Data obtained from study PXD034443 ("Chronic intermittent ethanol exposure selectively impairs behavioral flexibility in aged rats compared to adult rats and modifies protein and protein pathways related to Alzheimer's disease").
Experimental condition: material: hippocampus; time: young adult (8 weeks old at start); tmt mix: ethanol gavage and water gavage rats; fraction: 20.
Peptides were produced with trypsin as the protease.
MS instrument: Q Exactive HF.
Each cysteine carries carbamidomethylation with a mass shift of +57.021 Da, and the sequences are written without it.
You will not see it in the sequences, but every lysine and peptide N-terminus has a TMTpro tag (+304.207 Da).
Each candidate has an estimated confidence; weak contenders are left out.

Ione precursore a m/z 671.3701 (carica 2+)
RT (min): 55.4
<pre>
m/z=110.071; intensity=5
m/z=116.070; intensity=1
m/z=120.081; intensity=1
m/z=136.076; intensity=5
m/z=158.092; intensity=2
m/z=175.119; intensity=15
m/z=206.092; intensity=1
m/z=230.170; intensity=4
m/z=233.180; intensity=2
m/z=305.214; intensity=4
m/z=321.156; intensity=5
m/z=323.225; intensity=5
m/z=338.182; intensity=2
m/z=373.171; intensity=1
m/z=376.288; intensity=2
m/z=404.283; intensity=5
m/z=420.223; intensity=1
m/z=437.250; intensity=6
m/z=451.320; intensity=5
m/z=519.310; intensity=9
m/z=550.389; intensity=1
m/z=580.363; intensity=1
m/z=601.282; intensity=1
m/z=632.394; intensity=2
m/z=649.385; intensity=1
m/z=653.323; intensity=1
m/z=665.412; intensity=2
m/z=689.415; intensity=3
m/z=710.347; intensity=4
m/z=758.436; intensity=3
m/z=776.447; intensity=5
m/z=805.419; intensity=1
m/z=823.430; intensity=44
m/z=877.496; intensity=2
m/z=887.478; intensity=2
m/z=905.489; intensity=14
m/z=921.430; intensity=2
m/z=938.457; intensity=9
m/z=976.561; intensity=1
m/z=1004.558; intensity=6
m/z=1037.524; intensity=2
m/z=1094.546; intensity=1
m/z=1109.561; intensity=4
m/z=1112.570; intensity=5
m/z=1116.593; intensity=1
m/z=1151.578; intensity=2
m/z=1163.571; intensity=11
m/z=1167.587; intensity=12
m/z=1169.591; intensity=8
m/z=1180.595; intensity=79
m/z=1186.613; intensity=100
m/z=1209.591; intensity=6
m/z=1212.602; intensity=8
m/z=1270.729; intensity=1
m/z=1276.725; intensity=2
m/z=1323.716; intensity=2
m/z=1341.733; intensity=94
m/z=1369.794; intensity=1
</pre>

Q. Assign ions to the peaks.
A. 175.119: y1 +R, 338.182: y2 +Y, 437.250: y3 +V, 653.323: y5 +SE, 710.347: y6 +G, 823.430: y7 +L, 938.457: y8 +D, 404.283: b1 +V, 519.310: b2 +D, 632.394: b3 +L, 689.415: b4 +G, 776.447: b5 +S, 905.489: b6 +E, 1004.558: b7 +V, 158.092: y1-NH3, 321.156: y2-NH3, 420.223: y3-NH3, 805.419: y7-H2O, 921.430: y8-NH3, 758.436: b5-H2O, 887.478: b6-H2O, 376.288: a1, 877.496: a6, 976.561: a7, 1341.733: prec, 373.171: internal-DLGS, 136.076: immonium Y, 305.214: tag ion

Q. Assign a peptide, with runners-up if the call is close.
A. VDLGSEVYR
Confidence: 99%

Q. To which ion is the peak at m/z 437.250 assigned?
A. Ion y3 is the peak at m/z 437.250: the last 3 residues (VYR), charge 1+.

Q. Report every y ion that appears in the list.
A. y1, y2, y3, y5, y6, y7 and y8.